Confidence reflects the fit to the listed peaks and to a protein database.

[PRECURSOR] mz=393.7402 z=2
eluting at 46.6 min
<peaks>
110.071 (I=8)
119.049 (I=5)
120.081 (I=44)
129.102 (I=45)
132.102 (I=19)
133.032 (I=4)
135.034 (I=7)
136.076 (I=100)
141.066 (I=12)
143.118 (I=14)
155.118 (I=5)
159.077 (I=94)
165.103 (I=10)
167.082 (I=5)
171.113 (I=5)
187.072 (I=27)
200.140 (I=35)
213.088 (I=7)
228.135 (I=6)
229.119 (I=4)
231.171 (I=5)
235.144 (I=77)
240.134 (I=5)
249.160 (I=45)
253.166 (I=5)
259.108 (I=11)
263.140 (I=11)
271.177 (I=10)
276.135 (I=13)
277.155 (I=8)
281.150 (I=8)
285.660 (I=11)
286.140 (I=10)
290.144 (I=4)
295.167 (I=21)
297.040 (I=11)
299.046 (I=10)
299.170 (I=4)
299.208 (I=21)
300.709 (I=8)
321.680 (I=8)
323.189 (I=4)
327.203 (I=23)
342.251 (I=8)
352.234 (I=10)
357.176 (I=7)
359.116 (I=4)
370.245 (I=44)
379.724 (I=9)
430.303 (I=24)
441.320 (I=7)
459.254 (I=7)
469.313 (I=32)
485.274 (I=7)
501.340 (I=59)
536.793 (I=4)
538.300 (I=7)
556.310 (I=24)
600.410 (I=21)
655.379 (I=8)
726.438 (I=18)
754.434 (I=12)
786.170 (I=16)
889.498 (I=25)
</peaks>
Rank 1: DAVAKAVL 99%
Formula: C35H63N9O11
Calculated mass: 785.4647 Da
Precursor error: +1.5 ppm
Cleavages seen: 6 of 7
Source protein: E3 ubiquitin-protein ligase RNF213 (RNF213, Q63HN8)
Protein positions: 4339-4346
Organism: Homo sapiens
Observed mass: 785.466 Da
Peaks accounted for:
<peaks>
110.071 (I=8) (n/a)
119.049 (I=5) (n/a)
120.081 (I=44) (n/a)
129.102 (I=45) (n/a)
132.102 (I=19) (y(1))
133.032 (I=4) (n/a)
135.034 (I=7) (n/a)
136.076 (I=100) (n/a)
141.066 (I=12) (n/a)
143.118 (I=14) (n/a)
155.118 (I=5) (n/a)
159.077 (I=94) (a(2))
165.103 (I=10) (n/a)
167.082 (I=5) (n/a)
171.113 (I=5) (n/a)
187.072 (I=27) (b(2))
200.140 (I=35) (n/a)
213.088 (I=7) (n/a)
228.135 (I=6) (n/a)
229.119 (I=4) (n/a)
231.171 (I=5) (y(2))
235.144 (I=77) (n/a)
240.134 (I=5) (n/a)
249.160 (I=45) (n/a)
253.166 (I=5) (n/a)
259.108 (I=11) (n/a)
263.140 (I=11) (n/a)
271.177 (I=10) (int AKA)
276.135 (I=13) (n/a)
277.155 (I=8) (n/a)
281.150 (I=8) (n/a)
285.660 (I=11) (n/a)
286.140 (I=10) (b(3))
290.144 (I=4) (n/a)
295.167 (I=21) (n/a)
297.040 (I=11) (n/a)
299.046 (I=10) (n/a)
299.170 (I=4) (n/a)
299.208 (I=21) (int VAK)
300.709 (I=8) (y(6)++)
321.680 (I=8) (n/a)
323.189 (I=4) (n/a)
327.203 (I=23) (n/a)
342.251 (I=8) (n/a)
352.234 (I=10) (n/a)
357.176 (I=7) (b(4))
359.116 (I=4) (n/a)
370.245 (I=44) (int AVAK)
379.724 (I=9) (n/a)
430.303 (I=24) (y(4))
441.320 (I=7) (n/a)
459.254 (I=7) (n/a)
469.313 (I=32) (n/a)
485.274 (I=7) (b(5))
501.340 (I=59) (y(5))
536.793 (I=4) (n/a)
538.300 (I=7) (b(6)-H2O)
556.310 (I=24) (b(6))
600.410 (I=21) (y(6))
655.379 (I=8) (b(7))
726.438 (I=18) (n/a)
754.434 (I=12) (n/a)
786.170 (I=16) (n/a)
889.498 (I=25) (n/a)
</peaks>

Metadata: Origin (species): Homo sapiens. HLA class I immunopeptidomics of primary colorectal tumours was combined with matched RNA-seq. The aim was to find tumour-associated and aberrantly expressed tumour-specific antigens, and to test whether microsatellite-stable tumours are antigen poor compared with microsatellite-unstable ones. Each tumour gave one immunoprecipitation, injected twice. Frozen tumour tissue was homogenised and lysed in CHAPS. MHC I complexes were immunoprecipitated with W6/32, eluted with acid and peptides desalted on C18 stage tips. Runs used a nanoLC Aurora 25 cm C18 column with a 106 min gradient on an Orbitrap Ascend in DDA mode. Sample conditions: material: primary tumor tissue (colon); clinical group: colorectal adenocarcinoma; extract: HLA class I peptides (W6/32 immunoprecipitation). The peptides were analyzed without enzymatic digestion. Mass spectrometer: Orbitrap Ascend.